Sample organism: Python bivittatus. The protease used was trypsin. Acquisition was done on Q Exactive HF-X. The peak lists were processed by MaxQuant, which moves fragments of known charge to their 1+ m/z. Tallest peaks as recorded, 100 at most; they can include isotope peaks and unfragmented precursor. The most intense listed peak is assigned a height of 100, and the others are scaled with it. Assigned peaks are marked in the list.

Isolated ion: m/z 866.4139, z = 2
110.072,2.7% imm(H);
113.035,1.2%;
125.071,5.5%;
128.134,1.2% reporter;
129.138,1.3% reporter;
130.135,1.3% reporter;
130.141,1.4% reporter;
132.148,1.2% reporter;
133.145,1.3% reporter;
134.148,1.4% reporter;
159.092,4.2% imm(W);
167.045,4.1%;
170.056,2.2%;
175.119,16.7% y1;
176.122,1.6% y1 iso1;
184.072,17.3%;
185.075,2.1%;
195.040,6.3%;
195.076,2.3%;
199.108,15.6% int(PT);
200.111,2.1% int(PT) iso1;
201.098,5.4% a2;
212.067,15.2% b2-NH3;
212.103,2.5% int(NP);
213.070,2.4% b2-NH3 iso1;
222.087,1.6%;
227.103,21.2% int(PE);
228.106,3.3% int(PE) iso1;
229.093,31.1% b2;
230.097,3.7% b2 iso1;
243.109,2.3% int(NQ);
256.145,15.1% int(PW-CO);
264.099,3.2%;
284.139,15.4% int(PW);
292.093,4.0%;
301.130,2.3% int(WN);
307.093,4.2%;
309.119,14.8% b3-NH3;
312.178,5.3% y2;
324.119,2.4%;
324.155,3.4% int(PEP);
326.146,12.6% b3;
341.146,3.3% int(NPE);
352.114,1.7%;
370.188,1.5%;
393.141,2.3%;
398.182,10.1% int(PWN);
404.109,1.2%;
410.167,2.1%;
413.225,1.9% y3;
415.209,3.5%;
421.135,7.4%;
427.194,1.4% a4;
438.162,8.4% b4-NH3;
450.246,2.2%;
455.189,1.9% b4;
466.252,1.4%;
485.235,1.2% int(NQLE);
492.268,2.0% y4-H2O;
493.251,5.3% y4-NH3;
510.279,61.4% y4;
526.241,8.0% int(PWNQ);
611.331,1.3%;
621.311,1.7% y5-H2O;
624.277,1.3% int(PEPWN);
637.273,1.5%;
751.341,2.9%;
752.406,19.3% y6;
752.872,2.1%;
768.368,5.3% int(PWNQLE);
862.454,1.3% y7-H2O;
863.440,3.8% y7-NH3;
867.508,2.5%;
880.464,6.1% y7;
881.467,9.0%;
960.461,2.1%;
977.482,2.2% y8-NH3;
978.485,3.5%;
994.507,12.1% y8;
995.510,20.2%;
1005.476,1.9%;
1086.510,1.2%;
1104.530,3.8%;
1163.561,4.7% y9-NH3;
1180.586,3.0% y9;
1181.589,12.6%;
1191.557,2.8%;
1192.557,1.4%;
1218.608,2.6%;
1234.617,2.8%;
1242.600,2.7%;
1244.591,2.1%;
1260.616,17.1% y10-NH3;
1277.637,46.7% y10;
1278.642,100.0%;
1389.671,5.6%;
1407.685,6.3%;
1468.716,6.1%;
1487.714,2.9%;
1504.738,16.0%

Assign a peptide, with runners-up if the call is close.
NNPEPWNQLEPTHR
Reliability: very high

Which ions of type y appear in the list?
y1, y2, y3, y4, y6, y7, y8, y9 and y10.

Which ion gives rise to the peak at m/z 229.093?
m/z 229.093 = b2; the first 2 residues (NN), charge 1+.